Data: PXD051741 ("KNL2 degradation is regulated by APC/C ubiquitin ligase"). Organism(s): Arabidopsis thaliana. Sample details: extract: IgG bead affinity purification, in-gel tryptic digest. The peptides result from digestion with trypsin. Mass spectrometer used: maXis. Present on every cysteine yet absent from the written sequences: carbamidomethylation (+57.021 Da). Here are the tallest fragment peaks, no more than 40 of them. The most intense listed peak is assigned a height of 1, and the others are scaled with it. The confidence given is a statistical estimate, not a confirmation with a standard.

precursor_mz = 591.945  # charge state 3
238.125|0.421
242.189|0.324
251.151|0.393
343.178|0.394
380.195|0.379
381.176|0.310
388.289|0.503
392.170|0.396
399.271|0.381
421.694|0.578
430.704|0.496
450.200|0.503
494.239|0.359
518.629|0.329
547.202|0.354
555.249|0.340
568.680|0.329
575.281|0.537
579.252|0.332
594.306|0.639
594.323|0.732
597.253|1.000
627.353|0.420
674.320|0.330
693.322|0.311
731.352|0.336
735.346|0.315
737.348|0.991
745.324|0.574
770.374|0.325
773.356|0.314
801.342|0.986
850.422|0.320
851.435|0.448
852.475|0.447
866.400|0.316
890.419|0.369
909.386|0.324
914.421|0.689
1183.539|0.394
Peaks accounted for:
381.176,y3
597.253,y5
801.342,y7
914.421,y8
594.306,b6
731.352,b7
430.704,b8^2
579.252,y5-H2O
737.348,y7-CH4SO
392.170,y7-H2O^2
850.422,y8-CH4SO
735.346,y13-H2O^2
421.694,b8-H2O^2
380.195,int HEL
Sequence: GTQAHVHELGFSEM[Oxidation]SK - 90%
Modifications: oxidation on M14
Theoretical neutral mass: 1772.8152 Da
Matched intensity: 43%
Bond coverage: 6 of 15
Observed mass: 1772.813 Da
Peptide ends: one end was not made by the enzyme